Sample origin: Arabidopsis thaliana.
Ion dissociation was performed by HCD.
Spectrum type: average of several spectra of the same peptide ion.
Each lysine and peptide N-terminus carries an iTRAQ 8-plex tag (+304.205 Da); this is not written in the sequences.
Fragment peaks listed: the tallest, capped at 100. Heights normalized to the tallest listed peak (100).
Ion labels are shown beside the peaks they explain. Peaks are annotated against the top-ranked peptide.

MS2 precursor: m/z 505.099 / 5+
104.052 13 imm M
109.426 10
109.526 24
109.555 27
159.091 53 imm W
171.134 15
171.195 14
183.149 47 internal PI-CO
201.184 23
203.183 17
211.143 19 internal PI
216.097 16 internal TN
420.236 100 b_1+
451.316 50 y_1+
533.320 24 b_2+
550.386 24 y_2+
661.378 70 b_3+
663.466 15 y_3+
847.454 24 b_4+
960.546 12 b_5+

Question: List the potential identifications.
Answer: DIQWLQTITNMPILVK
How sure: 99%

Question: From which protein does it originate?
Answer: Glycolate oxidase 2 (GLO2, Q9LRS0), residues 215 to 230.

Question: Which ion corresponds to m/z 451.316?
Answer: The identity of the m/z 451.316 peak is y_1+: the last residue (K), charge 1+.

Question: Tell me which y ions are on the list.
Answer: y1, y2 and y3.